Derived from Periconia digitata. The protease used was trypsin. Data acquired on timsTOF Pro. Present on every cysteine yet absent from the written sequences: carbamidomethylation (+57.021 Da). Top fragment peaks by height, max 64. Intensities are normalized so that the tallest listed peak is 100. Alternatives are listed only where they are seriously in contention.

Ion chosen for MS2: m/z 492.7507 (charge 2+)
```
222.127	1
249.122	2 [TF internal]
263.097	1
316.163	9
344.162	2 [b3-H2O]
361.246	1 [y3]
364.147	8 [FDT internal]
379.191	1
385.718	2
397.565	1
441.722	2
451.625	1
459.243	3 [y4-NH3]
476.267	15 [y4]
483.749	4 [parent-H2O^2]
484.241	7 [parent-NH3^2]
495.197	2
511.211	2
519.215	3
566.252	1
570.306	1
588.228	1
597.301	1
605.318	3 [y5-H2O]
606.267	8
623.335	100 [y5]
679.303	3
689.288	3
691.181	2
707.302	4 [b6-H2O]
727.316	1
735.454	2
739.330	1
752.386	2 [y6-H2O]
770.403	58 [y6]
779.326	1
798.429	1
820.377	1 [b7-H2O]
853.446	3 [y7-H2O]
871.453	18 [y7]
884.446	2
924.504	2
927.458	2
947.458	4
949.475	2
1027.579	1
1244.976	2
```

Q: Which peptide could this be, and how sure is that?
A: (ac)-ATFFDTLK - 99%

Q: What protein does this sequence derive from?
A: Glycolipid transfer protein domain-containing protein (PDIGIT_LOCUS157, A0A9W4TZ33), residues 2 to 9.

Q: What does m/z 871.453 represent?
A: What appears at m/z 871.453 is y7, namely the last 7 residues (TFFDTLK), charge 1+.

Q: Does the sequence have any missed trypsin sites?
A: No, none.